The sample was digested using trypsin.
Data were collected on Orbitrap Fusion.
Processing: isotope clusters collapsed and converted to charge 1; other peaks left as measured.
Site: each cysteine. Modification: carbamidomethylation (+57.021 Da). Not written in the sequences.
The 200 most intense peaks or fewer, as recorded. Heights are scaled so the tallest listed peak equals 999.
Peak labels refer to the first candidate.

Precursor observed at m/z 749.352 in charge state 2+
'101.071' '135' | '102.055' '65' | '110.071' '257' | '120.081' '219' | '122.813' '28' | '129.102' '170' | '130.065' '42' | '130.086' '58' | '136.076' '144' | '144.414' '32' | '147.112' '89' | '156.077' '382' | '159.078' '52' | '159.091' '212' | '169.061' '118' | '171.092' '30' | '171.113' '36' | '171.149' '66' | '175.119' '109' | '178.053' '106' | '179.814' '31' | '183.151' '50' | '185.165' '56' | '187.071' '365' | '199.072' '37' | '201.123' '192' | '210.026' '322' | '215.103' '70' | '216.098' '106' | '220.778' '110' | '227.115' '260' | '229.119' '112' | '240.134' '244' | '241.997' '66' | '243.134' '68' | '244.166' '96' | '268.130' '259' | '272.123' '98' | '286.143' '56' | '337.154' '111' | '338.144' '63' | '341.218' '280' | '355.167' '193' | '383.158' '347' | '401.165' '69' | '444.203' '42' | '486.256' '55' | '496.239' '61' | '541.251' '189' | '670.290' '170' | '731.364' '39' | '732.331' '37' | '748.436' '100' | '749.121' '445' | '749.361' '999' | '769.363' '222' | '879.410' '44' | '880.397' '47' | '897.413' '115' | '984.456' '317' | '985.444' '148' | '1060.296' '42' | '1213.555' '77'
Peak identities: 156.08 is y1+; 227.12 is y2+; 355.17 is y3+; 541.25 is y4+; 670.29 is y5+; 769.36 is y6+; 897.41 is y7+; 984.46 is y8+; 187.07 is b2+; 286.14 is b3+; 401.17 is b4+; 338.14 is y3-NH3+; 879.41 is y7-H2O+; 880.40 is y7-NH3+; 169.06 is b2-H2O+; 268.13 is b3-H2O+; 383.16 is b4-H2O+; 496.24 is b5-H2O+; 102.06 is a1+; 159.08 is a2+; 201.12 is int LS; 215.10 is int VD; 216.10 is int SQ; 229.12 is int DL; 272.12 is int GVD; 101.07 is imm. Q; 110.07 is imm. H; 159.09 is imm. W
Matches: {"EGVDLSQVEWQAH": 0.99}
Elemental formula: C65H96N18O23; Theoretical neutral mass: 1496.6896 Da; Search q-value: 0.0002; Precursor neutral mass: 1496.689 Da